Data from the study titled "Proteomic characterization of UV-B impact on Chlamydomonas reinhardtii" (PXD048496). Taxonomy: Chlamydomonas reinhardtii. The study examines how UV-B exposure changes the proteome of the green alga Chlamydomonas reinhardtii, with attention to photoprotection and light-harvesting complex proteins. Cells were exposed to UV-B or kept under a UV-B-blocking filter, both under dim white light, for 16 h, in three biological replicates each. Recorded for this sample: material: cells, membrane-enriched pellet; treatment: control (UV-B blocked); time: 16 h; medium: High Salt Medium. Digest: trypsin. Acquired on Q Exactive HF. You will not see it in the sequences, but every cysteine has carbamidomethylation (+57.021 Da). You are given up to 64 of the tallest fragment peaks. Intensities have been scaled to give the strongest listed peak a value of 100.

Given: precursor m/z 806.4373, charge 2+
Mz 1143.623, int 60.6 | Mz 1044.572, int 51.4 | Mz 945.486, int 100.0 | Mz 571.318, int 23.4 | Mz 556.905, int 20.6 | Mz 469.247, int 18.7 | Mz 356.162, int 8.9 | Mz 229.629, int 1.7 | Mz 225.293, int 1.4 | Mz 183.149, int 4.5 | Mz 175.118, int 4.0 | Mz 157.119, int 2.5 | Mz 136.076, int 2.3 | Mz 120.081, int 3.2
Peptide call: [-17.0265]-QFPIVVFSHGLAGTR
Estimated probability: 0.90
Mods: cyclisation to pyroglutamate on the N-terminus | Share of listed intensity explained: 81% | Protein match: 1-alkyl-2-acetylglycerophosphocholine esterase (CHLRE_12g505400v5, A0A2K3D2Z9) | Location: 107-121 | Organism: Chlamydomonas reinhardtii
Peak labels: 175.118: y1; 945.486: y9; 1044.572: y10; 1143.623: y11; 356.162: b3; 469.247: b4; 120.081: imm(F)